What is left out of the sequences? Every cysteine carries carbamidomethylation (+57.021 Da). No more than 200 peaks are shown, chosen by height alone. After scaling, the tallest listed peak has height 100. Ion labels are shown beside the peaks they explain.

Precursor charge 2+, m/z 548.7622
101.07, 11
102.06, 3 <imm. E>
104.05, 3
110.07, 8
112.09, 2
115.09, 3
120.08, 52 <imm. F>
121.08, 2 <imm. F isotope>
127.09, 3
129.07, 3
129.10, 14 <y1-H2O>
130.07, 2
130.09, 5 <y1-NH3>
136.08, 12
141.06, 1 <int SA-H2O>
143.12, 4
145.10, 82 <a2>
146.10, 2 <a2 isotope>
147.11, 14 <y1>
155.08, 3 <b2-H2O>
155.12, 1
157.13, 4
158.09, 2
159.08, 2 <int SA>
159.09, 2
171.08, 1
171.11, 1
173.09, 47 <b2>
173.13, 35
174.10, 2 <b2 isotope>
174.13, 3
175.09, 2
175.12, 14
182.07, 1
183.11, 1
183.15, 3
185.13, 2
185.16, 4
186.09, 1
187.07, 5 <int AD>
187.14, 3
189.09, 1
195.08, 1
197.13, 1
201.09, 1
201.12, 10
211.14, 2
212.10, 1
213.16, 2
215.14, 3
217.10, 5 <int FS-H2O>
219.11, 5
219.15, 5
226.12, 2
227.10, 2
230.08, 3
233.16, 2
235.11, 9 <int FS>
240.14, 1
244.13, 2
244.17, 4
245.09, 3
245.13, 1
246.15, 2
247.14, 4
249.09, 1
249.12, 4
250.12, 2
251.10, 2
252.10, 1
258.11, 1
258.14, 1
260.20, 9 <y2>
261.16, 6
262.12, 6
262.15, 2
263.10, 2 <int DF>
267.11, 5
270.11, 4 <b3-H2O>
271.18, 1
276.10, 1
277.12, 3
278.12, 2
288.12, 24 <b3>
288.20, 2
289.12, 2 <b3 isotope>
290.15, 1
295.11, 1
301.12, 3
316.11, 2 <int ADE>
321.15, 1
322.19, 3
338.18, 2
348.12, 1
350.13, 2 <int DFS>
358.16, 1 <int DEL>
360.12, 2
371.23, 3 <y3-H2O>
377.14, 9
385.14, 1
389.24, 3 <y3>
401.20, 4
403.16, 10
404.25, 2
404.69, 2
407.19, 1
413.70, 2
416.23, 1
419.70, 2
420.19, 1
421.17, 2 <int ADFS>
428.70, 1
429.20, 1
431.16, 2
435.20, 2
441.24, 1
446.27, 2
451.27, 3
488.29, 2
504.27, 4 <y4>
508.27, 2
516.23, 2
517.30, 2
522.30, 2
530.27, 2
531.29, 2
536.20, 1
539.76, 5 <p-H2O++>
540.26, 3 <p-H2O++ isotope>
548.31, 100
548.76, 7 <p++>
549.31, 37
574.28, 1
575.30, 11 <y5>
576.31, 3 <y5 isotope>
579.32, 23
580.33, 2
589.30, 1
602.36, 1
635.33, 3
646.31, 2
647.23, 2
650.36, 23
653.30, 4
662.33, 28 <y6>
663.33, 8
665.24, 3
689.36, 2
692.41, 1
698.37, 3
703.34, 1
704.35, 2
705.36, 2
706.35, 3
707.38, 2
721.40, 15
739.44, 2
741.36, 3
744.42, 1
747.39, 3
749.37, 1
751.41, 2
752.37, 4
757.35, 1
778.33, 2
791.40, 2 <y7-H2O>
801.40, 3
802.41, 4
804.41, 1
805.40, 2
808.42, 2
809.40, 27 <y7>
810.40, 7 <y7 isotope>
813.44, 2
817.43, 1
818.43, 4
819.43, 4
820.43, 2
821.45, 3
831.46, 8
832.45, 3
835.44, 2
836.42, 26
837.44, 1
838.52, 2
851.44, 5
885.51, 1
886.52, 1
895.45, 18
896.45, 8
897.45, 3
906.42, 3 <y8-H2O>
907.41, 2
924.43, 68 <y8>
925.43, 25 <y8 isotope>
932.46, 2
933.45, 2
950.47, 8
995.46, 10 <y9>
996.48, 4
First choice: TADFSADELK - 99%
PTMs: none
Elemental formula: C47H73N11O19
Theoretical neutral mass: 1095.5084 Da
Backbone bonds with an ion: 9 of 9
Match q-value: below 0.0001
Neutral mass: 1095.510 Da
Probably co-isolated: FNDAAGALYR (2+), giving y1 175.12, b2 262.12, y2 338.18, b3 377.14, y3 451.27, y4 522.30, y5 579.32, y6 650.36, y7 721.40, y8 836.42, y9 950.47

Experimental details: Digest: trypsin. Instrument and fragmentation method: Orbitrap Exploris 480, HCD.